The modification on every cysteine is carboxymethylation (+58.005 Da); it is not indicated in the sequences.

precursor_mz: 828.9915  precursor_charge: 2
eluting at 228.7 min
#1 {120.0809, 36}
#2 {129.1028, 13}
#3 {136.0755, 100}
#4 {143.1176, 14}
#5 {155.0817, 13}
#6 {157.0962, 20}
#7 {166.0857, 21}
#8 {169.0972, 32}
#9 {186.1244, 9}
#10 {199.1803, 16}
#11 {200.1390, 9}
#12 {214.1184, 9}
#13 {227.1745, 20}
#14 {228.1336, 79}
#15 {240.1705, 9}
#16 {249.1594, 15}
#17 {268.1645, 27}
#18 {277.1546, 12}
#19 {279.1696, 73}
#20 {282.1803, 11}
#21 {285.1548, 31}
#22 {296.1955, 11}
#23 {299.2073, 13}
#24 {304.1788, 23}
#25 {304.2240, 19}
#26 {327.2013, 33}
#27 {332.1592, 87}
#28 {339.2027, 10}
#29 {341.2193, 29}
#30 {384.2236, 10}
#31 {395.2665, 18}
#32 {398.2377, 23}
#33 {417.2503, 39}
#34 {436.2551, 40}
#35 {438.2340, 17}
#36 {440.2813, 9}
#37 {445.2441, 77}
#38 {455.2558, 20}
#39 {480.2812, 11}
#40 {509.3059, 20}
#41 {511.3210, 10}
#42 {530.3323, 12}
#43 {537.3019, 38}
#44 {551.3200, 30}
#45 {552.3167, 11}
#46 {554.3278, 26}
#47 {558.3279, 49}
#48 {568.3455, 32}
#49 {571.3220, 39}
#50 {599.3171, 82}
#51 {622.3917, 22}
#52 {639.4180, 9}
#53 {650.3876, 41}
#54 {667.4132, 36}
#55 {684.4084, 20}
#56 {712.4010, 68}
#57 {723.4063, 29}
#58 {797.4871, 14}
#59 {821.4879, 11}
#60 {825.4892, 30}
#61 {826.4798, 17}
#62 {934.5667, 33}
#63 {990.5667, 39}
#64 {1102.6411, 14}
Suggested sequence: GVAVNLIPGLPAYILF
Certainty: 98%
Modified residues: none | Formula: C82H129N17O19 | Calculated monoisotopic mass: 1655.9651 Da | Mass error: +2.0 ppm | Cleavages seen: 9 of 15 | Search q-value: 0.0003 | Precursor neutral mass: 1655.968 Da | Peptide ends: one end was not made by the enzyme
Marked peaks:
- 166.09: y1 +F
- 279.17: y2 +L
- 723.41: y6
- 990.57: y9 +PGL
- 157.10: b2 +GV
- 228.13: b3 +A
- 327.20: b4 +V
- 554.33: b6 +NL
- 667.41: b7 +I
- 821.49: b9 +PG
- 934.57: b10 +L
- 537.30: b6-NH3
- 650.39: b7-NH3
- 129.10: a2
- 200.14: a3
- 299.21: a4
- 639.42: a7
- 268.16: internal IPG
- 282.18: internal LPA
- 285.15: internal AVN
- 332.16: internal PAY
- 339.20: internal GLPA
- 341.22: internal NLI
- 384.22: internal VAVN
- 398.24: internal AVNL
- 436.26: internal PGLPA
- 445.24: internal LPAY
- 558.33: internal PAYIL
- 599.32: internal PGLPAY
- 120.08: Imm-F
- 136.08: Imm-Y

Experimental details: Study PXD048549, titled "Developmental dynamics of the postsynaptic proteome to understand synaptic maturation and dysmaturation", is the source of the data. The study's record names Callithrix jacchus and Mus musculus. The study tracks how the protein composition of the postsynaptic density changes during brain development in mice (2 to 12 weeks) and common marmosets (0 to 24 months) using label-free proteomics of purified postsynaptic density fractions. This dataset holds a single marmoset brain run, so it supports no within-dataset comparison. Digestion was done with trypsin. Data were collected with HCD fragmentation on Q Exactive HF-X.